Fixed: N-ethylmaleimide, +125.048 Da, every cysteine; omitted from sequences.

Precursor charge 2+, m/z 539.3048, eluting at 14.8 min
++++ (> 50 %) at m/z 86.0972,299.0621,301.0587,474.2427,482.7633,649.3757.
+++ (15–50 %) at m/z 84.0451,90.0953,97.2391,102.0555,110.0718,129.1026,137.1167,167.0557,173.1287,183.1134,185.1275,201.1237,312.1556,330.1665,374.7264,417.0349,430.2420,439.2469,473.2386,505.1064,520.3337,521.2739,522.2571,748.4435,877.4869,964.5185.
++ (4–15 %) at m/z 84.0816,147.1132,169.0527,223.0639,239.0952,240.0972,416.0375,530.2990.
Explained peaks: 185.1275 [y1+ +R(+10)], 520.3337 [y4+ +AQK(+8)], 649.3757 [y5+ +E], 748.4435 [y6+ +V], 374.7264 [y6++], 877.4869 [y7+ +E], 439.2469 [y7++], 964.5185 [y8+ +S], 482.7633 [y8++], 201.1237 [b2+ +LS], 330.1665 [b3+ +E], 430.2420 [y7-H2O++], 183.1134 [b2-H2O+], 312.1556 [b3-H2O+], 173.1287 [a2+], 530.2990 [precursor-H2O++], 84.0451 [immonium E-H2O], 86.0972 [immonium L/I], 102.0555 [immonium E]
ID: LSEVEAQK(+8)R(+10) - 99%
Modified residues: a heavy SILAC label on K8 and a heavy SILAC label on R9 | Precursor mass error: +0.5 ppm | Explained intensity: 51% | Bond coverage: 6 of 8 | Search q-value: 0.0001 | Precursor neutral mass: 1076.595 Da | Order taken from the database: A6-K8

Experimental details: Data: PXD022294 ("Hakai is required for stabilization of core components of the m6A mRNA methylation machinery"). The sample material stems from Drosophila melanogaster. Sample conditions: strain: S2R+; material: cells; silac mix: Hakai knockdown (heavy) vs lacZ control knockdown (light), forward. Digestion was done with trypsin. Instrument = Q Exactive Plus; fragmentation = HCD.